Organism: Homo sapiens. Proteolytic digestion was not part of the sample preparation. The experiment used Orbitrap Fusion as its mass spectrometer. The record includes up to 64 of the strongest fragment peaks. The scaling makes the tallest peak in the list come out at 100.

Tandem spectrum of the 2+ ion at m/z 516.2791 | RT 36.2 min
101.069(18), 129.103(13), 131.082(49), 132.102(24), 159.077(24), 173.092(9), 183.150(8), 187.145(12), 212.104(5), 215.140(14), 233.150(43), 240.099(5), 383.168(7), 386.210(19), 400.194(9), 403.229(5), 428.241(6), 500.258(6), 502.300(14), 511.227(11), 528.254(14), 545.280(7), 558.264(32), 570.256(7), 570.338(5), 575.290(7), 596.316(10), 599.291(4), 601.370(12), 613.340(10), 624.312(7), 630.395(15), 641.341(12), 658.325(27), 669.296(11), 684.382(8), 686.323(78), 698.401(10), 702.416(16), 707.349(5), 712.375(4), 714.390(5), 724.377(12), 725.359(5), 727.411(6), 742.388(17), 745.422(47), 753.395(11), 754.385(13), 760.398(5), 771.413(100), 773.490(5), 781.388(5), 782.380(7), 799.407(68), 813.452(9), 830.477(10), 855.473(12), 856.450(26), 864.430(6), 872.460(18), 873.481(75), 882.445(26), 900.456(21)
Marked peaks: 131.082 -> a2, 132.102 -> y1, 159.077 -> b2, 215.140 -> y2-H2O, 233.150 -> y2, 400.194 -> int QDR, 428.241 -> y7-H2O++, 528.254 -> int QDRQ, 558.264 -> b5, 630.395 -> y5, 658.325 -> a6, 669.296 -> b6-NH3, 686.323 -> b6, 727.411 -> y6-H2O, 745.422 -> y6, 771.413 -> a7, 782.380 -> b7-NH3, 799.407 -> b7, 855.473 -> y7-H2O, 856.450 -> y7-NH3, 872.460 -> a8, 873.481 -> y7, 882.445 -> b8-H2O, 900.456 -> b8
Possible peptides:
1. SAQDRQLTL (near certain, 99%)
Modified residues: none | Precursor mass error: +2.8 ppm | Matched intensity: 68% | Cleavages seen: 7 of 8 | Species: Homo sapiens | Observed mass: 1030.544 Da | Stretches of unproven order: S1-A2